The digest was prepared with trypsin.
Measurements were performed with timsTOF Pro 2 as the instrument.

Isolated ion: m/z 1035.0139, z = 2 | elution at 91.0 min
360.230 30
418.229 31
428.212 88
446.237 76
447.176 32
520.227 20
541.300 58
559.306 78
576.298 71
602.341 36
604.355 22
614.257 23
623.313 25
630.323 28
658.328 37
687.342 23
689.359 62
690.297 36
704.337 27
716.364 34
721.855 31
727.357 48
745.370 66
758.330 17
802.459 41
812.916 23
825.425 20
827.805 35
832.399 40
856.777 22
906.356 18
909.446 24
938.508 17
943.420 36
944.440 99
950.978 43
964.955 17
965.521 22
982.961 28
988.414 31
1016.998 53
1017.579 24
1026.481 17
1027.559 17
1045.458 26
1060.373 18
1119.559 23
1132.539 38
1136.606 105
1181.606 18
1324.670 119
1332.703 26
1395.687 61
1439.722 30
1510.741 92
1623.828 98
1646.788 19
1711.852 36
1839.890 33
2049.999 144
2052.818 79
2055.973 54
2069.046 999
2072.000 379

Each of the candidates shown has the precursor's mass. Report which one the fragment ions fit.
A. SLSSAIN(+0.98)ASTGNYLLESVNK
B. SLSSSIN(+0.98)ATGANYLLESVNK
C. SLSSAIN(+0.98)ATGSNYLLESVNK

A. How many b and y ions match? 12 for A, 4 for B and 10 for C.

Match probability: 0.99
Peaks accounted for: 360.23 (y3); 576.30 (y5); 802.46 (y7); 965.52 (y8); 1136.61 (y10); 1324.67 (y12); 1395.69 (y13); 1510.74 (y14); 1623.83 (y15); 559.31 (b6); 745.37 (b8); 832.40 (b9); 1119.56 (y10-NH3); 689.36 (y13-H2O++); 428.21 (b5-H2O); 541.30 (b6-H2O); 727.36 (b8-H2O); 2069.05 (p)